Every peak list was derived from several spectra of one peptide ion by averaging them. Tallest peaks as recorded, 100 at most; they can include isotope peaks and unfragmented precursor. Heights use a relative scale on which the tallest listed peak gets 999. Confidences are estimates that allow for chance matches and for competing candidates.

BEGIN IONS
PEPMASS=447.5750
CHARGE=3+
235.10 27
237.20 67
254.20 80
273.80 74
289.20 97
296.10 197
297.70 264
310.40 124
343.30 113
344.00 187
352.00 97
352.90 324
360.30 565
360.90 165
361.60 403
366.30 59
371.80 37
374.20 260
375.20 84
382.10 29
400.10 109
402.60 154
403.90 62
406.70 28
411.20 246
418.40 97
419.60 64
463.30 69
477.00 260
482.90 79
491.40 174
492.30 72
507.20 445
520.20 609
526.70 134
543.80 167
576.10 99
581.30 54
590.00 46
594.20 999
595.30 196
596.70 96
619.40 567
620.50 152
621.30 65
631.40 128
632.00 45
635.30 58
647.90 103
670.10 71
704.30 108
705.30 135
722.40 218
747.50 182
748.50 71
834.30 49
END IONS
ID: VHGLLVQSM(+15.99)ANR, probability 99%
PTMs: oxidation on M9; Molecular formula: C56H97N19O17S; Intensity explained: 66%; Bonds covered: 7 of 11; Protein: Peptidyl-lysine N-acetyltransferase PatZ (patZ, P76594); Protein's organism: Escherichia coli
Fragment ions: b2 = 237.20, y4^2 = 254.20, y2 = 289.20, y5^2 = 297.70, b6^2 = 310.40, y6-H2O^2 = 352.90, y3 = 360.30, y6^2 = 361.60, b7^2 = 374.20, y7^2 = 411.20, b9^2 = 491.40, y4 = 507.20, b5 = 520.20, b10^2 = 526.70, y5 = 594.20, y5 isotope = 595.30, b6 = 619.40, b6 isotope = 620.50, y6 = 722.40, b7 = 747.50, b7 isotope = 748.50, b8 = 834.30

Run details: The specimen is from Escherichia coli. The peptide ions were fragmented by CID. Low-resolution MS/MS; allow 0.5 m/z on fragment masses.